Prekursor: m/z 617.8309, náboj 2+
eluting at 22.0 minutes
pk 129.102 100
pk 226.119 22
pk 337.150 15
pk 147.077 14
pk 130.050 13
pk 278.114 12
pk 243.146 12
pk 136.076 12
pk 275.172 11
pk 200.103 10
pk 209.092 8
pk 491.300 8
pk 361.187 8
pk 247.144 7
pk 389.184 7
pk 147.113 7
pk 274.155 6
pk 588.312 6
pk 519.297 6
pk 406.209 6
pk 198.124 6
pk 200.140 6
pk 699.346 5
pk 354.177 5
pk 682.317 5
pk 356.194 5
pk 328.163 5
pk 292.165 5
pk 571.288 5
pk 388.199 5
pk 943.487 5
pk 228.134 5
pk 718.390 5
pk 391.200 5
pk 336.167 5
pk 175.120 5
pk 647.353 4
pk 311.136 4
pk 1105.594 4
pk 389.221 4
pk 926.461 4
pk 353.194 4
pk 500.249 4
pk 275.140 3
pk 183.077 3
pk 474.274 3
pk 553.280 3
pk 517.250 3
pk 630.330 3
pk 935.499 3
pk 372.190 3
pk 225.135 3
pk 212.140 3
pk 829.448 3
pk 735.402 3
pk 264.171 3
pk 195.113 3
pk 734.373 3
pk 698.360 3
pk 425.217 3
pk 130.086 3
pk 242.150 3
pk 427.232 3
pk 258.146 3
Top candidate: KYNIQAQNKQ - secure
Modified residues: none | Molecular formula: C53H87N17O17 | Mass error: +0.5 ppm | Backbone bonds with an ion: 8 of 9 | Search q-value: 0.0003 | Taxon: Treponema denticola | Observed mass: 1233.647 Da
Assignments:
y1-NH3+ 130.050
imm Y 136.076
y1+ 147.077
y2-NH3+ 258.146
a2+ 264.171
b2-H2O+ 274.155
b2-NH3+ 275.140
y2+ 275.172
b2+ 292.165
QAQ internal 328.163
NIQ internal 356.194
y3-NH3+ 372.190
b3-H2O+ 388.199
b3-NH3+ 389.184
y3+ 389.221
YNI internal 391.200
b3+ 406.209
NIQA internal 427.232
a4+ 491.300
y4-NH3+ 500.249
b4+ 519.297
y5-NH3+ 571.288
y5+ 588.312
b5-NH3+ 630.330
b5+ 647.353
y6-NH3+ 699.346
b6+ 718.390
y7+ 829.448
y8-NH3+ 926.461
y8+ 943.487

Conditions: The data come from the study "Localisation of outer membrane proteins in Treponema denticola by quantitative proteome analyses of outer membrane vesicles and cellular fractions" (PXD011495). The sample derives from Treponema denticola ATCC 35405. SDS-PAGE for 6 min, in-gel trypsin digestion, Orbitrap (Q Exactive) LC-MS/MS, label-free quantification with MaxQuant. Experimental condition: strain: ATCC 35405. Peptides were generated by digestion with trypsin. Fragmentation was carried out by HCD, with Q Exactive as the instrument.